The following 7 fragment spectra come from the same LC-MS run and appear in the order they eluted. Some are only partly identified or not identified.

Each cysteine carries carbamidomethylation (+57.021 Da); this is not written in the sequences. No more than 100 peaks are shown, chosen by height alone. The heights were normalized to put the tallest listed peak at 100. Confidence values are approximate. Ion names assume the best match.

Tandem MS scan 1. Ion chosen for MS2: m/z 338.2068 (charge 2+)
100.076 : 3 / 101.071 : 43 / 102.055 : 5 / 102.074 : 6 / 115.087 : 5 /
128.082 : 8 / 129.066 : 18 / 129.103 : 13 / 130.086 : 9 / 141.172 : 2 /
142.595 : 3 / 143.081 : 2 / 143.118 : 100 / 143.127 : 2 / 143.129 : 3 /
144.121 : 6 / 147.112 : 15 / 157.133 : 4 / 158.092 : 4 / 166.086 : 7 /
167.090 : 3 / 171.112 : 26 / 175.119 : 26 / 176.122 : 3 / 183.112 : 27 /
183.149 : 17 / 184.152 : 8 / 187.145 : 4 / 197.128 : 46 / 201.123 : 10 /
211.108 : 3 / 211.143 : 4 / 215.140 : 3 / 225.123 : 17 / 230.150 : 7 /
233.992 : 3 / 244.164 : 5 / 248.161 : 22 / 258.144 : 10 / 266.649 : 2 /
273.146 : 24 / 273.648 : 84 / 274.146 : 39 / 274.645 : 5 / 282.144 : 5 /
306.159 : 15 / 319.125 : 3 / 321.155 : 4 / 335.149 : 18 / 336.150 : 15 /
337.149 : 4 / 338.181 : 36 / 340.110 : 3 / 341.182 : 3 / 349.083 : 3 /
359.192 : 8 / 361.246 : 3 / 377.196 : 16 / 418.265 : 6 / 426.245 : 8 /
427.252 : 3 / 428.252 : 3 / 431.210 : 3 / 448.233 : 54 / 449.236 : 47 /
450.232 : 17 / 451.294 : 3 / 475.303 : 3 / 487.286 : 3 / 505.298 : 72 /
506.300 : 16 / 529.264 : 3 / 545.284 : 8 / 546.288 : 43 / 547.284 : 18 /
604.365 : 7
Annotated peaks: 147.112 is y1 +K, 248.161 is y2 +T, 361.246 is y3 +L, 418.265 is y4 +G, 505.298 is y5 +S, 604.365 is y6 +V, 171.112 is b2 +AV, 258.144 is b3 +S, 129.103 is y1-18, 130.086 is y1-17, 201.123 is y4-17(2+), 487.286 is y5-18, 143.118 is a2, 230.150 is a3, 359.192 is int SGLT, 144.121 is a2 13C, 506.300 is y5 13C
First choice: AVSGLTK (probable, 95%)
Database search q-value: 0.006; Residues whose order the peaks leave open: none

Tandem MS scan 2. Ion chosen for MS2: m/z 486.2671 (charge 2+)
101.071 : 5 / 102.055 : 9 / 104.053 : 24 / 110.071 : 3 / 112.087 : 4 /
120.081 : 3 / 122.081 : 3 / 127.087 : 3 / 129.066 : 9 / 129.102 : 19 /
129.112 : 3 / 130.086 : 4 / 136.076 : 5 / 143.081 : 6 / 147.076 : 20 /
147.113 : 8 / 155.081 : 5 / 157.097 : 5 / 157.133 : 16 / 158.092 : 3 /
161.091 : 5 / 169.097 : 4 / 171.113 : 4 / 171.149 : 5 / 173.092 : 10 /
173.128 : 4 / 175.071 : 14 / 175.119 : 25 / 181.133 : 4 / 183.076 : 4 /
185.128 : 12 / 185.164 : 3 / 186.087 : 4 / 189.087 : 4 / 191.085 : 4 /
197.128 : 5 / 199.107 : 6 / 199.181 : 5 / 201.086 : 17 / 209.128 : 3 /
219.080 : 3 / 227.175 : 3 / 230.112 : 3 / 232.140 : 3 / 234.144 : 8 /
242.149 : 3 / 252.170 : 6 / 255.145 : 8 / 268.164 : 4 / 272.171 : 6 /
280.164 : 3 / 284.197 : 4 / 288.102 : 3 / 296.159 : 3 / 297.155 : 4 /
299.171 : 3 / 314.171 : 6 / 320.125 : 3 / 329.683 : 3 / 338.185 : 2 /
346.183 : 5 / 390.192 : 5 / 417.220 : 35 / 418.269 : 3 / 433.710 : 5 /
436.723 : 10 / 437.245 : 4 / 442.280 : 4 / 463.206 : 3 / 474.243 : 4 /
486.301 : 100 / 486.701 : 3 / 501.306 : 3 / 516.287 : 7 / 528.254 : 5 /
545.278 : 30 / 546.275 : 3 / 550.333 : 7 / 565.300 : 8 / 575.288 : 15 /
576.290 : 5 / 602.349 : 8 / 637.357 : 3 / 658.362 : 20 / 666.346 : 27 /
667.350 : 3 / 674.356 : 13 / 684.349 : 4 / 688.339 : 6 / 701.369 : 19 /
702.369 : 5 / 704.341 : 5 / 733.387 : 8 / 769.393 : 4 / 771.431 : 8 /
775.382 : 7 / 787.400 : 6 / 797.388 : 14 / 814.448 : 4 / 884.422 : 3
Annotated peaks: 175.119 is y1 +R, 417.220 is y4 +GGQ, 545.278 is y5 +Q, 658.362 is y6 +L, 329.683 is y6(2+), 201.086 is b2 +EA, 314.171 is b3 +L, 158.092 is y1-17, 528.254 is y5-17, 183.076 is b2-18, 296.159 is b3-18, 102.055 is a1, 173.092 is a2, 299.171 is int LQG, 101.071 is immonium Q, 112.087 is immonium R-17, 129.112 is immonium R
First choice: EALLQGGQR (favoured, 80%); alternatively something else (outside chance, 20%)

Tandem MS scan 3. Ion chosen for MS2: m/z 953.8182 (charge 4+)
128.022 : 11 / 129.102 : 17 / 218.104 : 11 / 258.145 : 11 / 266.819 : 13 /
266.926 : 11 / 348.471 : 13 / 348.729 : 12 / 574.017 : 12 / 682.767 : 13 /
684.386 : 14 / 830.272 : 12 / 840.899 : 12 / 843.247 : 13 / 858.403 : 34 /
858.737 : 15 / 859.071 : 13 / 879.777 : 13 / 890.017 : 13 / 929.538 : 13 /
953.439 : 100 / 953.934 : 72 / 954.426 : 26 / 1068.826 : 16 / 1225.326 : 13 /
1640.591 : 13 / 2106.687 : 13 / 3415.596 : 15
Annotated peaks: nothing assigned
First choice: unknown

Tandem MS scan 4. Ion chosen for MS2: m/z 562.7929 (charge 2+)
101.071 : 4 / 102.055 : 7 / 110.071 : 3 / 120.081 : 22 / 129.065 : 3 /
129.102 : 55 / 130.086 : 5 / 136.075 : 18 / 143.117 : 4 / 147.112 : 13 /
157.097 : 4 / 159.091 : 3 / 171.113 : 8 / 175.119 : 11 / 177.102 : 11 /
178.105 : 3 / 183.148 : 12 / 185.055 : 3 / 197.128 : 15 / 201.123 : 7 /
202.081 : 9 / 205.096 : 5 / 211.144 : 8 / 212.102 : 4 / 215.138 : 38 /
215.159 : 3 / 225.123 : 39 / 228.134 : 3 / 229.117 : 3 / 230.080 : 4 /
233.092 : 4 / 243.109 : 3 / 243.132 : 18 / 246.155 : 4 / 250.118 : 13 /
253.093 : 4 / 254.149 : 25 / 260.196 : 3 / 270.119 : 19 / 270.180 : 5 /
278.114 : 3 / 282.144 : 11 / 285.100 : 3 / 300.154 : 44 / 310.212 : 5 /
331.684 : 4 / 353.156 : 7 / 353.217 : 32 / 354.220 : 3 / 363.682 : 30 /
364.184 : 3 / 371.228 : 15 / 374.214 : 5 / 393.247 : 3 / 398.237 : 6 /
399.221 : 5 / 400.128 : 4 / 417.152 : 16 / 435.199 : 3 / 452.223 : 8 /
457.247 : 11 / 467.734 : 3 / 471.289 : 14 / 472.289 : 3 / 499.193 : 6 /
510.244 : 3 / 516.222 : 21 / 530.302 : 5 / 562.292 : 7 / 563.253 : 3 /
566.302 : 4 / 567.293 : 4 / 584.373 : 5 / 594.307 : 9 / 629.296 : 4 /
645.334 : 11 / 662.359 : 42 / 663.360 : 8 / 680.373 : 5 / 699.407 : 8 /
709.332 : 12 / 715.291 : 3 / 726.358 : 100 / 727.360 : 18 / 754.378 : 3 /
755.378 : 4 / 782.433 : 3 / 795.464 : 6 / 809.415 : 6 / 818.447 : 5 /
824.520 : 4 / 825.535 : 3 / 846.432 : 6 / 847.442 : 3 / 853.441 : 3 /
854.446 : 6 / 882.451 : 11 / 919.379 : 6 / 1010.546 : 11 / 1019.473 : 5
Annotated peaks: nothing assigned
First choice: none found

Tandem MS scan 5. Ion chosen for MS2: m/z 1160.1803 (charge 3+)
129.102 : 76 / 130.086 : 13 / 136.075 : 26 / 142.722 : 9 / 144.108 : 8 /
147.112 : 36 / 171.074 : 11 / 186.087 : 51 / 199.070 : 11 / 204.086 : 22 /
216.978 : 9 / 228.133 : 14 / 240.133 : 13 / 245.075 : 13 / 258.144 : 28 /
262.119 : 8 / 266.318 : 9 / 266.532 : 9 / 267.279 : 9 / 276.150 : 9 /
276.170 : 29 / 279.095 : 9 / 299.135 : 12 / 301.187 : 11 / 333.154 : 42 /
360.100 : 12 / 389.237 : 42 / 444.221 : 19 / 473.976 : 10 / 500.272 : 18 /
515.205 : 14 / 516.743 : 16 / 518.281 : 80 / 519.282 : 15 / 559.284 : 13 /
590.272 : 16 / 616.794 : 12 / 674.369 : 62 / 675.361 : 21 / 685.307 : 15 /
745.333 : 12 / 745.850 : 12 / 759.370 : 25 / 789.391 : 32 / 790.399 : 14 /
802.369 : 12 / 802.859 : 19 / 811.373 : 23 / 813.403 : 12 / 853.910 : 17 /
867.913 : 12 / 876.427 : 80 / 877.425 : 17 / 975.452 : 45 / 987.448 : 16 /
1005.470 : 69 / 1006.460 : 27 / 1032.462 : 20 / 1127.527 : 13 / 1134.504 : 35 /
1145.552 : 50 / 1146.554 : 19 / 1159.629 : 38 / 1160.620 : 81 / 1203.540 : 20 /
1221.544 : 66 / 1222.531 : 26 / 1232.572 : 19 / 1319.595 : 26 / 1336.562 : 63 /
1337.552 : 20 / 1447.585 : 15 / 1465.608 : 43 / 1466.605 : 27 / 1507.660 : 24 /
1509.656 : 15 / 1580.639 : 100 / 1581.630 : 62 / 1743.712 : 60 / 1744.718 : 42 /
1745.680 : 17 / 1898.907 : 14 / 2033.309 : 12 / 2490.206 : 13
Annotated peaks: nothing assigned
First choice: no peptide assigned

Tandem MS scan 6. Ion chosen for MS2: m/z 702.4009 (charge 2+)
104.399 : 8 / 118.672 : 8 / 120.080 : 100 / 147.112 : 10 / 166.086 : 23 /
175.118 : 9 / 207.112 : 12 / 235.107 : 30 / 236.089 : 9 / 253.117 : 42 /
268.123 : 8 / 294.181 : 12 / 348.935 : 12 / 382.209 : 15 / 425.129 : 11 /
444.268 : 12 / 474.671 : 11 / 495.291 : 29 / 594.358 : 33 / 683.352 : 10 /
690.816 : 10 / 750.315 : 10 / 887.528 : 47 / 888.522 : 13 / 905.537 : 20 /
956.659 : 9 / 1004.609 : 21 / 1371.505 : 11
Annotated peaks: nothing assigned
First choice: no peptide assigned

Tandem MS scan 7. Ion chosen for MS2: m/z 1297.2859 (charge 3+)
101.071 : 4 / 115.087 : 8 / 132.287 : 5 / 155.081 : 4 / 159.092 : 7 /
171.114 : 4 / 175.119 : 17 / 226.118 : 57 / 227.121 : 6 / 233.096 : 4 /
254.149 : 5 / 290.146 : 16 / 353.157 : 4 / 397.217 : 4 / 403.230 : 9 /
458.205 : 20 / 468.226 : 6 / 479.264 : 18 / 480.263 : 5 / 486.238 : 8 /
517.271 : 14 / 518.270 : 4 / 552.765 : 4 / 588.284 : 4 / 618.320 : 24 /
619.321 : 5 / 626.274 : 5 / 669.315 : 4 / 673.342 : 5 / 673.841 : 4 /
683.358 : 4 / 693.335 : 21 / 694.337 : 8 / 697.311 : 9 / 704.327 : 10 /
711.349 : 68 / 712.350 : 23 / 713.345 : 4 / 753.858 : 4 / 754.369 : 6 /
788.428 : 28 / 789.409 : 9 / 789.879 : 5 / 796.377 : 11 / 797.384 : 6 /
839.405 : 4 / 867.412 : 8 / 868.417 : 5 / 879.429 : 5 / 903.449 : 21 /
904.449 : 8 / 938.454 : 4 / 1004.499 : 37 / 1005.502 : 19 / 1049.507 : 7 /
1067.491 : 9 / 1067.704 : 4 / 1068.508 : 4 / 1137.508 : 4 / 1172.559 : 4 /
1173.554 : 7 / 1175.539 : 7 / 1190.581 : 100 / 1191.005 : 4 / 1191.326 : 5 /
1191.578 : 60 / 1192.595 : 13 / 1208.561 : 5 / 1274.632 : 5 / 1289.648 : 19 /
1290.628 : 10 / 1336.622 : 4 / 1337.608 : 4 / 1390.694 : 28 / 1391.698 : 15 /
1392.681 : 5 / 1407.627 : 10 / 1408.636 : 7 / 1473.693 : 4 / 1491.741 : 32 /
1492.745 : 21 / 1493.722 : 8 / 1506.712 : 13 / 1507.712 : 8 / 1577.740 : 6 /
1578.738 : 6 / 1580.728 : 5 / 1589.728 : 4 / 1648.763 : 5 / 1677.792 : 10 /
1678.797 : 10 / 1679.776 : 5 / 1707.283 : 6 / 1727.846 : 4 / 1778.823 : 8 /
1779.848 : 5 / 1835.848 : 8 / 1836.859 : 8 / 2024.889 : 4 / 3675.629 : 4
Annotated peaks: nothing assigned
First choice: none found

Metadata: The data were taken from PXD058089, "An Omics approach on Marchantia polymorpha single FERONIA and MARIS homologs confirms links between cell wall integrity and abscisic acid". Species sampled: Marchantia polymorpha. The study compares Marchantia polymorpha knock-down mutants of the FERONIA homolog (Mpfer-1) and the MARIS homolog (Mpmri-1) with wild-type Tak-1 and Tak-2 by transcriptomics and proteomics. It asks how these cell wall integrity components regulate defense and abscisic acid responses. Conditions of this sample: run type: fraction series; material: thallus with rhizoids; pooled conditions: Tak-1, Tak-2, Mpfer-1, Mpmri-1; extract: strong cation exchange fractionation; fraction: SCX fraction 6. The peptides come from proteins digested with trypsin. The instrument was Q Exactive Plus, and the fragmentation method was HCD.